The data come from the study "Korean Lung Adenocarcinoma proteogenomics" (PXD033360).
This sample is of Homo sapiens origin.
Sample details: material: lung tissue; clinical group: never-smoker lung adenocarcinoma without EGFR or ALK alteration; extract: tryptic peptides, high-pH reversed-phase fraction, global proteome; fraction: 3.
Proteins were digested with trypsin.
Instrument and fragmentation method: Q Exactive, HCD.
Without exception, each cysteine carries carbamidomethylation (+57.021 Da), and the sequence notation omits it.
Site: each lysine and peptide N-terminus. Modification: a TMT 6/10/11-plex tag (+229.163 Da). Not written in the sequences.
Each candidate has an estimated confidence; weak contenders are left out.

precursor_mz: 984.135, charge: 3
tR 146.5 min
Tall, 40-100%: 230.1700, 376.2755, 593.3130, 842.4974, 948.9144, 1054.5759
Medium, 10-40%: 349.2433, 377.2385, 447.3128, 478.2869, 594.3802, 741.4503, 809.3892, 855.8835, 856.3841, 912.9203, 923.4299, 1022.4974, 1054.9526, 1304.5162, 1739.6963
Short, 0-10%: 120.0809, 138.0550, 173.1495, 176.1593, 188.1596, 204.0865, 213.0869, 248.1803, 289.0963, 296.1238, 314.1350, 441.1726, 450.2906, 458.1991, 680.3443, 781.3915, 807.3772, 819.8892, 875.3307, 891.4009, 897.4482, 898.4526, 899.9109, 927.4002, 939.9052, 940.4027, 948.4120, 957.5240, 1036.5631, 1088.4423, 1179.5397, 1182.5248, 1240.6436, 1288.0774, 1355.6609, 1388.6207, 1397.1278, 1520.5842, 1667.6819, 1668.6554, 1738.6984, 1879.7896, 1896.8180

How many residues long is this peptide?
It contains 21 residues.

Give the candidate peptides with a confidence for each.
FTDSENVCQERDADPDTFFAK
Assignment confidence: 0.99

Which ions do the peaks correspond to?
immonium F at 120.08 | int(DP) at 213.09 | cleaved tag at 230.17 | int(CQ) at 289.10 | int(PDT-18) at 296.12 | int(PDT) at 314.14 | a1 at 349.24 | y1 at 376.28 | b1 at 377.24 | y2 at 447.31 | a2 at 450.29 | int(RDAD) at 458.20 | b2 at 478.29 | b3 at 593.31 | y3 at 594.38 | b4 at 680.34 | y4 at 741.45 | a5 at 781.39 | b5 at 809.39 | y5 at 842.50 | b12^2 at 855.88 | b12^2 iso1 at 856.38 | b13^2 at 891.40 | b6 at 923.43 | b14-18^2 at 939.91 | b14-17^2 at 940.40 | b14^2 at 948.91 | y6 at 957.52 | b7 at 1022.50 | y7-18 at 1036.56 | y7 at 1054.58 | b16^2 at 1054.95 | y18^2 at 1179.54 | b8 at 1182.52 | y9 at 1240.64 | y10 at 1355.66 | b14-17 at 1879.79 | b14 at 1896.82

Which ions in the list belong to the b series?
b1, b2, b3, b4, b5, b6, b7, b8, b12, b13, b14 and b16.